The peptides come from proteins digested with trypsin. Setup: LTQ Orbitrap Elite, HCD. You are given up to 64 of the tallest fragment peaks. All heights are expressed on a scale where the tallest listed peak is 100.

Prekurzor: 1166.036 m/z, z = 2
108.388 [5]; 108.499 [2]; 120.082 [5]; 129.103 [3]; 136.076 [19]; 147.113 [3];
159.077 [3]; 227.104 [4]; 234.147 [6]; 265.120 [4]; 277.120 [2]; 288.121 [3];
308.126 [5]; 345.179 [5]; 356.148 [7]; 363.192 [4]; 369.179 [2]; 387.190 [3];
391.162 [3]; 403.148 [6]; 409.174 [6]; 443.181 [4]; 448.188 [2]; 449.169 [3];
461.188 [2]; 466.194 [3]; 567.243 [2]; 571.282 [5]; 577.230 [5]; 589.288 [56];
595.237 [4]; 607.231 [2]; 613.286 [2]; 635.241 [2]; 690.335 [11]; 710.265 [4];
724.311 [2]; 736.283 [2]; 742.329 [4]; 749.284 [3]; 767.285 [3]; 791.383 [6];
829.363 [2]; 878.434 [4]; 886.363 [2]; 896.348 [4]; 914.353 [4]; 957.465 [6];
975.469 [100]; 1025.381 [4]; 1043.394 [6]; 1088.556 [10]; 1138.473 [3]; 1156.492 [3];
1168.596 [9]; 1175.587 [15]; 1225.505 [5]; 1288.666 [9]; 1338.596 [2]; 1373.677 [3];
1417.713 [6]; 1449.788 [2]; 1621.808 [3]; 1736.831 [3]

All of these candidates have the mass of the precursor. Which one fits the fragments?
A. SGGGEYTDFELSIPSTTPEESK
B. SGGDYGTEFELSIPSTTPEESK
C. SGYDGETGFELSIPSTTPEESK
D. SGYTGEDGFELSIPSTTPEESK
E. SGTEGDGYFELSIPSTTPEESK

D, which is SGYTGEDGFELSIPSTTPEESK. Match counts for b and y ions: 15 for A, 15 for B, 18 for C, 22 for D and 15 for E.

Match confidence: confident
Assigned peaks: imm F = 120.08; y1-H2O = 129.10; imm Y = 136.08; y1 = 147.11; TG internal = 159.08; PE internal = 227.10; y2 = 234.15; YT internal = 265.12; FE internal = 277.12; TGE internal = 288.12; b3 = 308.13; y3-H2O = 345.18; PEE internal = 356.15; y3 = 363.19; PSTT internal = 387.19; b4-H2O = 391.16; TGED internal = 403.15; b4 = 409.17; PEES internal = 443.18; b5-H2O = 448.19; EDGF internal = 449.17; b5 = 466.19; a6 = 567.24; y5-H2O = 571.28; b6-H2O = 577.23; y5 = 589.29; b6 = 595.24; PSTTPE internal = 613.29; y6 = 690.34; b7 = 710.27; b8-H2O = 749.28; b8 = 767.29; y7 = 791.38; a9 = 886.36; b9-H2O = 896.35; b9 = 914.35; y9-H2O = 957.47; y9 = 975.47; b10-H2O = 1025.38; b10 = 1043.39; y10 = 1088.56; b11-H2O = 1138.47; b11 = 1156.49; y11 = 1175.59; b12-H2O = 1225.51; y12 = 1288.67; b13-H2O = 1338.60; y13 = 1417.71; y15 = 1621.81; y16 = 1736.83